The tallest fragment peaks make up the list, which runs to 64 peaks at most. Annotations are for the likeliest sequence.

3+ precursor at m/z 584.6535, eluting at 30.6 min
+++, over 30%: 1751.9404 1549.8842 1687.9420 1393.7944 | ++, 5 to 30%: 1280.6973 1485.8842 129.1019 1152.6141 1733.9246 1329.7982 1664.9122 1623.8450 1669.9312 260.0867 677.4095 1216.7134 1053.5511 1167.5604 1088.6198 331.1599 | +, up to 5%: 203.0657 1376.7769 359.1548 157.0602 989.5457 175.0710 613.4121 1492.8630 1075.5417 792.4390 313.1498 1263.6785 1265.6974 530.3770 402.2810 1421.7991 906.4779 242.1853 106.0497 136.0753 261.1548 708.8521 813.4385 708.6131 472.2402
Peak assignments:
y3 +VRK 402.2810
y4 +K 530.3770
y5 +M[Oxidation] 677.4095
y6 +D 792.4390
y7 +N 906.4779
y8 +F 1053.5511
y9 +V 1152.6141
y10 +K 1280.6973
y11 +I 1393.7944
y12 +V 1492.8630
y13 +G 1549.8842
y14 +D 1664.9122
b2 +SD 203.0657
b3 +G 260.0867
b4 +V 359.1548
b5 +I 472.2402
b10 1075.5417
y1-H2O 129.1019
y5-CH4SO 613.4121
y8-CH4SO 989.5457
y9-CH4SO 1088.6198
y10-CH4SO 1216.7134
y10-NH3 1263.6785
y11-CH4SO 1329.7982
y11-NH3 1376.7769
y13-CH4SO 1485.8842
a2 175.0710
a4 331.1599
precursor 1751.9404
internal IK 242.1853
Possible peptides:
- SDGVIKVFNDM[Oxidation]KVRK (confidence 99%)
PTMs: oxidation on M11
Formula: C76H130N22O23S
Error: -0.8 ppm
Matched intensity: 79%
Protein match: Cofilin-1 (CFL1, Q5E9F7)
Protein's organism: Bos taurus
Residues whose order the peaks leave open: V13-K15

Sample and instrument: Sample origin: Bos taurus. No protease digestion was performed before the peptides were measured.